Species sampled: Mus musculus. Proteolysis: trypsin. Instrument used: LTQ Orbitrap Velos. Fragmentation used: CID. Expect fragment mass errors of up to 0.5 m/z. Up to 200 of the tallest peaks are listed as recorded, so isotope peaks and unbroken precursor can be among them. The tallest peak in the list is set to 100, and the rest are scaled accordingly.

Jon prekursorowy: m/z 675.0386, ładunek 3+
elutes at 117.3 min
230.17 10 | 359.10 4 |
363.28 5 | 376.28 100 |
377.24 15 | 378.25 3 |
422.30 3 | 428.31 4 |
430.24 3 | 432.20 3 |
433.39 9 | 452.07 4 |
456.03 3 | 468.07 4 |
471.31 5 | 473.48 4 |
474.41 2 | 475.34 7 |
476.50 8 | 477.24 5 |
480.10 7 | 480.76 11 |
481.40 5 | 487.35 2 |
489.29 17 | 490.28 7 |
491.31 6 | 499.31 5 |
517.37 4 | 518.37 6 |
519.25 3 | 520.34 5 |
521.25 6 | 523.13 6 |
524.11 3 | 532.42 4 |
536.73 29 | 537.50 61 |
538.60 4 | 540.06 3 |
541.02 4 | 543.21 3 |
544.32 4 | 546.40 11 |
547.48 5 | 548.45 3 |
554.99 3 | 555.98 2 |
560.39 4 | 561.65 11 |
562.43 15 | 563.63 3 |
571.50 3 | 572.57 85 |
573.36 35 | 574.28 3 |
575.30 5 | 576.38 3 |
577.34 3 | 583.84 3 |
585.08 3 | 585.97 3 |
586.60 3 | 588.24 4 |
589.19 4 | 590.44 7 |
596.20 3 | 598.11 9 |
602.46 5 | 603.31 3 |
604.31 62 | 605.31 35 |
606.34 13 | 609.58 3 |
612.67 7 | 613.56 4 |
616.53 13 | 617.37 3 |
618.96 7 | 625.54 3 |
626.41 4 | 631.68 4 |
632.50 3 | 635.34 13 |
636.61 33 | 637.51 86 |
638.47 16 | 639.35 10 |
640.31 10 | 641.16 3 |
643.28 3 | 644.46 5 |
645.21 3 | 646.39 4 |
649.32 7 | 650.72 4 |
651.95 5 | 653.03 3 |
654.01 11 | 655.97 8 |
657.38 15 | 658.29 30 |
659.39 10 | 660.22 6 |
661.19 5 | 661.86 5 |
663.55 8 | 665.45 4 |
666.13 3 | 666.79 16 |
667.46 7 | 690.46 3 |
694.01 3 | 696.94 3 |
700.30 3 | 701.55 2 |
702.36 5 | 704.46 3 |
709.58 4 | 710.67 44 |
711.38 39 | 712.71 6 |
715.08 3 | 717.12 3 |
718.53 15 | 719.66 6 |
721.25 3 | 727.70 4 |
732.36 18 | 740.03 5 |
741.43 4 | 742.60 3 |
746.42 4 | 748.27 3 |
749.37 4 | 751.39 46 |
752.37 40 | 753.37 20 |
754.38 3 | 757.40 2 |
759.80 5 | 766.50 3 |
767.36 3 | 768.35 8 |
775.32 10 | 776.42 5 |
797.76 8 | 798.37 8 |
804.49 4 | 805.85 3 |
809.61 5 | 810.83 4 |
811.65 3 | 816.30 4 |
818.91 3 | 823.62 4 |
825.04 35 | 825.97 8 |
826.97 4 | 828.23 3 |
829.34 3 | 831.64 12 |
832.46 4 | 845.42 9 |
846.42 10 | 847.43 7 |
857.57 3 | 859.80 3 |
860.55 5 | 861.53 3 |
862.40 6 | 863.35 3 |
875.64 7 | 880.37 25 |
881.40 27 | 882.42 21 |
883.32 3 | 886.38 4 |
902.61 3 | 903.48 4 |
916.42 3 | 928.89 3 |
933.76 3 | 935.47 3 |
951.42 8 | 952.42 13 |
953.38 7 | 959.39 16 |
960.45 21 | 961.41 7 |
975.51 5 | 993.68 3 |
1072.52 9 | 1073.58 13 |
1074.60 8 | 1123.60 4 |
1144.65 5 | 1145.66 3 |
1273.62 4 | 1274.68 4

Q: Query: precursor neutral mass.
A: Evaluating 3 × (m/z − 1.00728) gives 2022.094 Da.

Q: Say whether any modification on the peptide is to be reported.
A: The answer is yes: a TMT 6/10/11-plex tag on the N-terminus, N-ethylmaleimide on C12 and a TMT 6/10/11-plex tag on K13.

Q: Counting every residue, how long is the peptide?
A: Its length is 13 residues.

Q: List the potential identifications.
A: [TMT6plex]-EYLPIGGLAEFC[Nethylmaleimide]K[TMT6plex] (firm)

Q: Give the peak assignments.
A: 376.28 [y1], 377.24 [y1 isotope], 480.76 [b7²⁺], 536.73 [b8²⁺], 561.65 [y7²⁺], 572.57 [b9²⁺], 604.31 [y2], 635.34 [b3], 636.61 [b10²⁺], 710.67 [b11²⁺], 732.36 [b4], 751.39 [y3], 845.42 [b5], 880.37 [y4], 951.42 [y5], 959.39 [b7], 1072.52 [b8]

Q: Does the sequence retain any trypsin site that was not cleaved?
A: No missed sites.

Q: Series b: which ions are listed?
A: b3, b4, b5, b7, b8, b9, b10 and b11.